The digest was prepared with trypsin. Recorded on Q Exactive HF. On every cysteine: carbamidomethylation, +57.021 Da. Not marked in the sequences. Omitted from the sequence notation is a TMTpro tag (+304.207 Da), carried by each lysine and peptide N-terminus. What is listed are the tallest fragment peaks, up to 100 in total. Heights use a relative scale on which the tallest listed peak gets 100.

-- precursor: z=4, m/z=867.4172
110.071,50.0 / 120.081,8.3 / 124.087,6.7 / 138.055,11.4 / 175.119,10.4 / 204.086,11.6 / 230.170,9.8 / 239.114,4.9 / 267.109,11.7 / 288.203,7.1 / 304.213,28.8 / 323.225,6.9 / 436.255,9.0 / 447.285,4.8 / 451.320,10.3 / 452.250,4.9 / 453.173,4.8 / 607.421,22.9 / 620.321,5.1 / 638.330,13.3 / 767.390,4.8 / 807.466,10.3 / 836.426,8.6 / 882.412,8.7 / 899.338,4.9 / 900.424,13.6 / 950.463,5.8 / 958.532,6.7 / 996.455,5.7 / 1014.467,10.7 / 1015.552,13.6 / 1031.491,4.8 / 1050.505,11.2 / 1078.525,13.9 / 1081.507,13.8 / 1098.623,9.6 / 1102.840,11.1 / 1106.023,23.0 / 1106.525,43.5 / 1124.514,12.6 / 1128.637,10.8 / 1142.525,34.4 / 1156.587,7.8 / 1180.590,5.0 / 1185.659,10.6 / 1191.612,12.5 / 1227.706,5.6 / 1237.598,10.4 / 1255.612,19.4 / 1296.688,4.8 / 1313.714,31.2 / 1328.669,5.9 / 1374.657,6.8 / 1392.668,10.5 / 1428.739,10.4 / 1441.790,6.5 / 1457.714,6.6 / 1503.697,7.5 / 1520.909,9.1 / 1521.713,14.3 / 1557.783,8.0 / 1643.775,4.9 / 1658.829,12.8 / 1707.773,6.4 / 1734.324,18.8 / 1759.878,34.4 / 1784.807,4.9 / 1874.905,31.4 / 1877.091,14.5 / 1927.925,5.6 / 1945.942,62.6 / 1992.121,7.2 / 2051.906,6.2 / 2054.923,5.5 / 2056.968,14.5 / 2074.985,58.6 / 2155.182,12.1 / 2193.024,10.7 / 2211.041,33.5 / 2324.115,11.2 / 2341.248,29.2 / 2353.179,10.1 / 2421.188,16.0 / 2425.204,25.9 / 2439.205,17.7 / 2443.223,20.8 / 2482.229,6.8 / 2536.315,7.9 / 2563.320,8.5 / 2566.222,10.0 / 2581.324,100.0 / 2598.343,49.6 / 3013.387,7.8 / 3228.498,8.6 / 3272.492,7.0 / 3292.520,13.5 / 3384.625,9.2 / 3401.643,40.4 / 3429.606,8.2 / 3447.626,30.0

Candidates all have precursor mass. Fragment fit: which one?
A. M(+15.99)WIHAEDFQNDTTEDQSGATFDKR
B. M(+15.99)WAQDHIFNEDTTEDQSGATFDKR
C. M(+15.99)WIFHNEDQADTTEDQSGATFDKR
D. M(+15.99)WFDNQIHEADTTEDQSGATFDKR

Best fit: D

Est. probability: 90%
Lower-ranked matches: MW(+15.99)FDNQIHEADTTEDQSGATFDKR (prob. 10%)
Ions assigned, taking the likeliest candidate: 110.071 = immonium H; 120.081 = immonium F; 175.119 = y1+; 239.114 = internal HE-CO; 267.109 = internal HE; 304.213 = y2++; 452.250 = b1+; 453.173 = internal HEAD; 607.421 = y2+; 620.321 = b2-H2O+; 638.330 = b2+; 767.390 = b3-H2O+; 836.426 = b4-CH4SO+; 882.412 = b4-H2O+; 900.424 = b4+; 950.463 = b5-CH4SO+; 996.455 = b5-H2O+; 1014.467 = b5+; 1078.525 = b6-CH4SO+; 1098.623 = y7+; 1106.525 = y17++; 1124.514 = b6-H2O+; 1142.525 = b6+; 1185.659 = y8+; 1191.612 = b7-CH4SO+; 1237.598 = b7-H2O+; 1255.612 = b7+; 1296.688 = y9-NH3+; 1313.714 = y9+; 1328.669 = b8-CH4SO+; 1374.657 = b8-H2O+; 1392.668 = b8+; 1428.739 = y10+; 1457.714 = b9-CH4SO+; 1503.697 = b9-H2O+; 1521.713 = b9+; 1557.783 = y11+; 1643.775 = b11-CH4SO+; 1658.829 = y12+; 1707.773 = b11+; 1759.878 = y13+; 1874.905 = y14+; 1927.925 = y15-H2O+; 1945.942 = y15+; 2056.968 = y16-H2O+; 2074.985 = y16+; 3292.520 = b23+